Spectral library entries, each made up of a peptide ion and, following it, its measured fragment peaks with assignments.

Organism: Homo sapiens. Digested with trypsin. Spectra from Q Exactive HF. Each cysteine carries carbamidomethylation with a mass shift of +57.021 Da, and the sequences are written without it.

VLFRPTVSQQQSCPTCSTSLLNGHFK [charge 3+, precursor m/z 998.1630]
1461.716=100 <y(13)>;
366.141=49;
1114.631=47;
1028.581=43 <b(9)>;
813.497=37 <b(7)>;
731.357=35 <y(13)^2>;
1156.644=34 <b(10)>;
1531.755=33 <b(13)>;
1463.700=32;
989.016=31;
274.092=29;
1103.574=26 <y(10)>;
1104.591=25;
1016.547=24 <y(9)>;
1371.730=23 <b(12)>;
715.394=15 <y(6)>;
934.414=15;
989.495=15;
1284.709=15 <b(11)>;
915.504=14 <y(8)>;
1248.644=14;
516.330=14 <b(4)>;
1621.749=14 <y(14)>;
1264.613=13;
602.303=13 <y(5)>;
1029.565=12;
205.089=11;
1709.797=11;
1443.693=10 <y(13)-H2O>;
1263.598=10 <y(11)>;
811.382=9 <y(14)^2>;
216.075=9;
1503.755=9;
216.096=8 <int(SQ)>;
213.160=7 <b(2)>
Assignment confidence: 0.99